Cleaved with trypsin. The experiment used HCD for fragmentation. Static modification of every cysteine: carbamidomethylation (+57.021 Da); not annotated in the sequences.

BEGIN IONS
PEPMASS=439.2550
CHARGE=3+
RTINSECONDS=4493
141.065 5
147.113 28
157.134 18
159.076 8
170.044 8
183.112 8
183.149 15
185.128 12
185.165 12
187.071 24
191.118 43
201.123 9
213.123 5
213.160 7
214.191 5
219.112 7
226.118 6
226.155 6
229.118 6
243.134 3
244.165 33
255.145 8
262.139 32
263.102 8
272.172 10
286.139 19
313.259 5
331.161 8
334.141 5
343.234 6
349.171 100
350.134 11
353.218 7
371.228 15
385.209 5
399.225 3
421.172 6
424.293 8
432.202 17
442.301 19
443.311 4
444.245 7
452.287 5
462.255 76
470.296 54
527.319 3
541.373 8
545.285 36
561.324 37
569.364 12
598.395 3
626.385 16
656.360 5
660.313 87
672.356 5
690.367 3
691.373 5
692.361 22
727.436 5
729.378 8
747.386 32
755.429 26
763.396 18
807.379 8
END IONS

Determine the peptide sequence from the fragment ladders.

The precursor ion at m/z 439.2550 carries charge 3+, so its neutral mass is 1314.743 Da.

The y ladder begins at 19.018 (water plus a proton) and is read from the C-terminus:
y1 147.113: +128.095 = K
y2 262.139: +115.026 = D
y3 349.171: +87.032 = S
y4 462.255: +113.084 = L/I
y5 561.324: +99.069 = V
y6 690.367: +129.043 = E
y7 747.386: +57.019 = G
Spacing between the final y ion and MH+: 568.36 = a gap, left open

The b ions, taken from the N-terminus, build up from a proton (1.007):
b ion 371.228: +370.221 = a gap, left open
b ion 470.296: +99.068 = V
b ion 569.364: +99.068 = V
b ion 626.385: +57.021 = G
b ion 755.429: +129.044 = E

These steps get as far as [370.221]VVGEVLSDK, leaving the gaps open. L stands for leucine or isoleucine, which have the same mass.

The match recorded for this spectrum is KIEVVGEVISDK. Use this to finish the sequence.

370.221 = KIE (calculated 370.222)
Its calculated mass is 1314.739 Da, and the precursor gives 1314.743.

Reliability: 99%
Peaks accounted for: y1+ 147.113, y2+ 262.139, y3+ 349.171, y4+ 462.255, y5+ 561.324, y6+ 690.367, y7+ 747.386, b3+ 371.228, b4+ 470.296, b5+ 569.364, b6+ 626.385, b7+ 755.429, y3-H2O+ 331.161, y4-H2O+ 444.245, y6-H2O+ 672.356, y7-H2O+ 729.378, b3-H2O+ 353.218, b4-H2O+ 452.287, a2+ 214.191, a3+ 343.234, a4+ 442.301, a5+ 541.373, a6+ 598.395, a7+ 727.436, internal GE-CO 159.076, internal IS-H2O 183.112, internal VI-CO 185.165, internal GE 187.071, internal IS 201.123, internal VI 213.160, internal EV 229.118, internal IE 243.134, internal VGE 286.139, internal EVVG 385.209, internal GEVI 399.225